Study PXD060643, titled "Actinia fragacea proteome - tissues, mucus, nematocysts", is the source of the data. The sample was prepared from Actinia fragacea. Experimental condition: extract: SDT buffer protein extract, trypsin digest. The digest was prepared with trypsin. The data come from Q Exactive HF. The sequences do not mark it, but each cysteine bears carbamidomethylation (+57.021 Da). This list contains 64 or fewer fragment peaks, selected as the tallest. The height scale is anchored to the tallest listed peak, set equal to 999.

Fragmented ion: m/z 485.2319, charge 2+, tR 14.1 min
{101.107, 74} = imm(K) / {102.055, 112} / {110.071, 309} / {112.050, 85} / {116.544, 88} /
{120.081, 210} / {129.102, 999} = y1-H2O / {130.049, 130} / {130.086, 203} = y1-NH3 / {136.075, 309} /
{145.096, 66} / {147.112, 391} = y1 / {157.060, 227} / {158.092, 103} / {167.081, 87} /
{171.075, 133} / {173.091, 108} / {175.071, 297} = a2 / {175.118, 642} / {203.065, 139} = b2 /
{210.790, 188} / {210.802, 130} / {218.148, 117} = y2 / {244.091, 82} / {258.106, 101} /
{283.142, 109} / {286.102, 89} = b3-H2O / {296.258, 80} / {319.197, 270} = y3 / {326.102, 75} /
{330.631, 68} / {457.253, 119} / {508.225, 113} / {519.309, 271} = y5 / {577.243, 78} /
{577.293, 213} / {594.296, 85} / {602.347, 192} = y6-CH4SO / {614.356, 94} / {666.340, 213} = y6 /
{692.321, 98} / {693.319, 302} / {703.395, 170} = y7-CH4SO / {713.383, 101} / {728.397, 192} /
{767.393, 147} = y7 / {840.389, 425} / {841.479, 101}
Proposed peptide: DSTM[Oxidation]TVTAK
How sure: high, 99%
Formula: C38H68N10O17S; Intensity explained: 40%; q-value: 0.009; Protein match: HIV Tat-specific factor 1-like (LOC116301984, A0A6P8IJX9); Location: 11-19; Observed mass: 968.449 Da